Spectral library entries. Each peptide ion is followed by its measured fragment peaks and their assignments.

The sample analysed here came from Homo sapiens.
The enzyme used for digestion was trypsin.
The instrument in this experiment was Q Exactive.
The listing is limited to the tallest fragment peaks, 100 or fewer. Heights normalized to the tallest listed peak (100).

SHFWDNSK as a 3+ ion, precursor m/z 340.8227
140.034 1
143.118 1
147.113 16 y1
152.081 2
156.080 1
157.061 1
159.092 12 W immonium
166.061 2
167.093 3
168.081 2
170.060 9
171.112 2
174.087 1
175.087 1
175.119 4
179.092 3
180.077 1
185.056 1
187.086 4
191.118 6
193.587 1
195.088 4
197.103 6 a2
198.124 2
199.108 2
199.180 17
202.082 2
207.087 3 b2-H2O
208.071 9
213.102 2
216.134 7 y2-H2O
218.150 4
219.113 2
222.113 33
225.098 58 b2
226.119 1
227.175 6
230.077 3
231.113 1
233.164 2
234.144 24 y2
242.111 2
242.149 4
244.129 2
248.111 2
285.134 6
288.150 3
289.185 4
306.078 2
306.160 9
313.150 3
314.132 3
331.160 16 y3-NH3
334.150 3
348.186 27 y3
354.156 6 b3-H2O
360.224 8
370.149 2
372.166 38 b3
389.193 2
410.164 4
419.242 2
420.245 3
425.208 2
428.178 15
443.218 2
445.201 4 y4-H2O
446.188 20 y4-NH3
459.292 31
461.273 2
462.267 12
463.214 24 y4
484.322 2
498.212 2
512.239 7
520.218 2
530.250 100 a4
544.214 12
558.243 4
558.248 4 b4
572.376 13
581.375 1
582.245 3
584.261 4
609.340 1
610.242 1
614.256 1
632.261 2 y5-NH3
633.278 1
649.294 1 y5
650.281 2
667.302 2
673.273 7 b5
892.499 2
985.417 1
1090.610 1
Match confidence: very strong, 99%